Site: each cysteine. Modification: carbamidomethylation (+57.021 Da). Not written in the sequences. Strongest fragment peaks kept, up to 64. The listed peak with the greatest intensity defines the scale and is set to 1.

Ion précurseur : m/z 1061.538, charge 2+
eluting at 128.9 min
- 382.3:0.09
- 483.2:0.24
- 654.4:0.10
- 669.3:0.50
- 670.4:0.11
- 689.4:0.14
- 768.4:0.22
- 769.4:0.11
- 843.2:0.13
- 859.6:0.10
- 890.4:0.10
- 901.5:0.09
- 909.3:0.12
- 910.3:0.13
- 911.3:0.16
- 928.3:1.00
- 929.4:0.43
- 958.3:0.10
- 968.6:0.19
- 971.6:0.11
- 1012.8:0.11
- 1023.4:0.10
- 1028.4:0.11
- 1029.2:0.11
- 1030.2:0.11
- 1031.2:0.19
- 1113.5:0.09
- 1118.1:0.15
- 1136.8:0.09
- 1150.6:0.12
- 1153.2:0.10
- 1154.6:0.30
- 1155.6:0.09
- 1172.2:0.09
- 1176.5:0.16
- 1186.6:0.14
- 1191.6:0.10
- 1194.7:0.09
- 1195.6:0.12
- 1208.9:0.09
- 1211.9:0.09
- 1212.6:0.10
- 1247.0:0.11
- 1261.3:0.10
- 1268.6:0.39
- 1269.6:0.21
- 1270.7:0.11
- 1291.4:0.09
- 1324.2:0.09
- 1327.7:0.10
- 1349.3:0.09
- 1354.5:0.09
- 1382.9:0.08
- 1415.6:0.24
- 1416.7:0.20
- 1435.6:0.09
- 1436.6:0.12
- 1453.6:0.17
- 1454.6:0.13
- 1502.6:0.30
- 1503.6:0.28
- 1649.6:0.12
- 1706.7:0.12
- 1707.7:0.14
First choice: SVTQGFSFNILCVGETGIGK[Label:13C(6)15N(2)]
Estimated confidence: confident
PTMs: a heavy SILAC label on K20; Molecular formula: C87[13C]6H148N22[15N]2O30S; Calculated monoisotopic mass: 2121.0656 Da; Intensity explained: 63%; From protein: Septin-8 (SEPTIN8, Q92599); Residues: 38-57; Species: Homo sapiens; Measured neutral mass: 2121.061 Da; Order not fixed by the main ion series: S1-Q4, G14-E15, G17-K20
Fragment assignments:
382.3	y4
483.2	y5
669.3	y7
670.4	y7 isotope
768.4	y8
769.4	y8 isotope
911.3	y9-NH3
928.3	y9
929.4	y9 isotope
968.6	b9 or y18++
1023.4	y10-H2O
1154.6	y11
1155.6	y11 isotope
1176.5	b11-H2O
1194.7	b11
1268.6	y12
1269.6	y12 isotope
1354.5	b12
1415.6	y13
1416.7	y13 isotope
1435.6	b13-H2O
1436.6	b13-NH3
1453.6	b13
1454.6	b13 isotope
1502.6	y14
1503.6	y14 isotope
1649.6	y15
1706.7	y16
1707.7	y16 isotope

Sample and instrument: Sample from Homo sapiens. Experimental condition: strain: RPE-1; material: cell lysate; extract: GFP nanotrap immunoprecipitation; silac channels: GFP (light), GFP-SNX3 (medium), GFP-SNX12 (heavy). Protein cleavage by trypsin. Instrument: LTQ Orbitrap Velos, CID. Fragment m/z values are accurate only to about 0.5.